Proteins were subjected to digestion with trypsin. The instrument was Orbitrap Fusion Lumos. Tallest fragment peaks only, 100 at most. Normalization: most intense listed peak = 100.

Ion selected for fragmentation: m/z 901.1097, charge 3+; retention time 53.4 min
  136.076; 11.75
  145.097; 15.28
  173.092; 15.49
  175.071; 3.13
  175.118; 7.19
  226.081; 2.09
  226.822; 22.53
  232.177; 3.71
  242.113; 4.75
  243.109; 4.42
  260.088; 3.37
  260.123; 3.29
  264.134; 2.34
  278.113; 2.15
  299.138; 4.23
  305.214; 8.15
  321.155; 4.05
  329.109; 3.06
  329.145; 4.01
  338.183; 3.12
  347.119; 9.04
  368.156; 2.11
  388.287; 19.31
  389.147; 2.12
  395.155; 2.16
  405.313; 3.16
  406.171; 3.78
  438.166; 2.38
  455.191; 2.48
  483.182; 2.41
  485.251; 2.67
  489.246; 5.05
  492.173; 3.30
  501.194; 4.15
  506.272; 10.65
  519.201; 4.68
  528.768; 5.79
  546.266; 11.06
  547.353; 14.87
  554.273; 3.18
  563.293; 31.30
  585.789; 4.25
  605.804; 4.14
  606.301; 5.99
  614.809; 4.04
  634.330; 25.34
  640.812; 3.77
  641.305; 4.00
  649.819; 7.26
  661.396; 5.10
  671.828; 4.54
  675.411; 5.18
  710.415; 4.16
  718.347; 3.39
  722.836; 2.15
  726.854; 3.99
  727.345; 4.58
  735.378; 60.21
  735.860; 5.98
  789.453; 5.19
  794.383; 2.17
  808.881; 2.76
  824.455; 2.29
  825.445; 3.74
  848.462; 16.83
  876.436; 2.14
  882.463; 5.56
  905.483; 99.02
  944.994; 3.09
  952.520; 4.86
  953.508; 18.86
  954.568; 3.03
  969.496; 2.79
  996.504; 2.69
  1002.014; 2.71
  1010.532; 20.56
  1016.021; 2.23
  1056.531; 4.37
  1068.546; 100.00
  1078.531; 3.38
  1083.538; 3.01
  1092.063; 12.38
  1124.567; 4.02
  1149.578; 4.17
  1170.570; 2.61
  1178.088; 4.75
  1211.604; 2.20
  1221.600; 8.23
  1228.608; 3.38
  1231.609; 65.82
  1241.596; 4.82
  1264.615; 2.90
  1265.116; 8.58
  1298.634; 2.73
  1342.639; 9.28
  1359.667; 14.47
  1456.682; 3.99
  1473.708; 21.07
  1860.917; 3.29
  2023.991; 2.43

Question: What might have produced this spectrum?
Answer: TASSGDYNK[+304.2071]NQYYGITAGPAYR (confidence 99%)

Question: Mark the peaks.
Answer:
175.118,y1
338.183,y2
506.272,y4
563.293,y5
634.330,y6
735.378,y7
848.462,y8
905.483,y9
1068.546,y10
1231.609,y11
1359.667,y12
1473.708,y13
953.508,y14(2+)
1010.532,y15(2+)
1092.063,y16(2+)
1149.578,y17(2+)
1178.088,y18(2+)
1221.600,y19(2+)
1265.116,y20(2+)
173.092,b2
260.123,b3
519.201,b6
1228.608,b9
614.809,b9(2+)
671.828,b10(2+)
735.860,b11(2+)
321.155,y2-17
489.246,y4-17
546.266,y5-17
718.347,y7-17
1456.682,y13-17
944.994,y14-17(2+)
1002.014,y15-17(2+)
242.113,b3-18
329.145,b4-18
501.194,b6-18
605.804,b9-18(2+)
606.301,b9-17(2+)
726.854,b11-18(2+)
727.345,b11-17(2+)
808.881,b12-17(2+)
145.097,a2
175.071,internal-SS
243.109,internal-NQ
260.088,internal-SGD
278.113,internal-YN
347.119,internal-SSGD
406.171,internal-NQY
455.191,internal-QYY
547.353,internal-NK[+304.2071]
661.396,internal-NK[+304.2071]N
675.411,internal-K[+304.2071]NQ
710.415,internal-YNK[+304.2071]
789.453,internal-NK[+304.2071]NQ
824.455,internal-YNK[+304.2071]N
825.445,internal-DYNK[+304.2071]
136.076,imm(Y)
305.214,whole tag

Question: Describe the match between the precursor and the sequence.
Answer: m/z (calc) = 901.1108; error = -1.2 ppm.